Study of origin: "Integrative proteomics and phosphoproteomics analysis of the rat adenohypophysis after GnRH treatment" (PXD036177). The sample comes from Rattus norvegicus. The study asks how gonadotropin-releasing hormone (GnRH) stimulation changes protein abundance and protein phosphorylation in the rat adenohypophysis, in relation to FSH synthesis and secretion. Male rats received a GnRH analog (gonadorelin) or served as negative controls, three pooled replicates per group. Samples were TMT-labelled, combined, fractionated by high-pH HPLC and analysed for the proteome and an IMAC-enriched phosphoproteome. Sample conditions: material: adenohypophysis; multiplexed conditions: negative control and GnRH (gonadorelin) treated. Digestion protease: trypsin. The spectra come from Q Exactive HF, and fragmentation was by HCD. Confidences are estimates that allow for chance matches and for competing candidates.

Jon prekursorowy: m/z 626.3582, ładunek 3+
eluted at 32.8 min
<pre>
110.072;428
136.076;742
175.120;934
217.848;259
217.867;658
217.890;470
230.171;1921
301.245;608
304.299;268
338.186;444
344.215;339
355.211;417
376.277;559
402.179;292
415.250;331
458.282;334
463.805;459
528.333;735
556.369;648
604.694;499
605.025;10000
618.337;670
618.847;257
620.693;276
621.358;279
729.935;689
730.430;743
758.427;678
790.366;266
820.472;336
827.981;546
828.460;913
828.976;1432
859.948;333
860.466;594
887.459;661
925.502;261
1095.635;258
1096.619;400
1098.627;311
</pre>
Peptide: [+229.1629]-NALTEELTK[+229.1629]PM[+15.9949]R, probability 0.99
Modified residues: a TMT 6/10/11-plex tag on the N-terminus, a TMT 6/10/11-plex tag on K9 and oxidation on M11 | Precursor mass error: +1.8 ppm | Cleavages seen: 7 of 11 | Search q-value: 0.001 | Neutral mass: 1876.053 Da | Residues whose order the peaks leave open: T4-E5, L7-K9, P10-M11
Fragment ions:
precursor-CH4SO 3+	605.025
intact tag	230.171
y1	175.120
a5	730.430
b3	528.333
b9 2+	729.935
b5	758.427
b6	887.459
y3-CH4SO	355.211
b1	344.215
b2	415.250
y3-NH3	402.179